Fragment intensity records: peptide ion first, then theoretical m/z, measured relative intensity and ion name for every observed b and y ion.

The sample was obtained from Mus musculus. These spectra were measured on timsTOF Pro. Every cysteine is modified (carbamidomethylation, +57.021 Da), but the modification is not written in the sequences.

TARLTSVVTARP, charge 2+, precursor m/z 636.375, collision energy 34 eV
329.193  100.0 b3
543.325  37.5 y5
630.357  65.9 b6
642.393  58.0 y6
729.425  63.6 y7
828.494  48.9 b8
830.473  63.6 y8
943.557  62.5 y9

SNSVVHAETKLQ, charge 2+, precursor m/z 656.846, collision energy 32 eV
388.183  97.3 b4
487.251  89.4 b5
489.303  89.4 y4
618.346  64.0 y5
624.310  68.0 b6
689.383  93.3 y6
695.347  100.0 b7
824.390  29.3 b8
826.442  42.7 y7
925.437  64.0 b9
925.510  92.0 y8

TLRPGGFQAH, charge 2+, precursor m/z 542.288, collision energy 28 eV
355.172  14.3 y3
371.240  40.7 b3
468.293  8.0 b4
502.241  10.4 y4
525.314  6.9 b5
559.262  8.5 y5
582.336  15.6 b6
616.284  6.8 y6
713.337  40.0 y7
729.404  41.0 b7
857.463  49.2 b8
869.438  12.6 y8
928.500  100.0 b9
982.522  7.1 y9

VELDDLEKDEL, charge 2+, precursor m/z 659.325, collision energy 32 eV
342.202  54.5 b3
457.229  43.2 b4
504.266  39.8 y4
633.309  59.1 y5
746.393  100.0 y6
861.420  47.7 y7
976.447  22.7 y8
1089.531  22.7 y9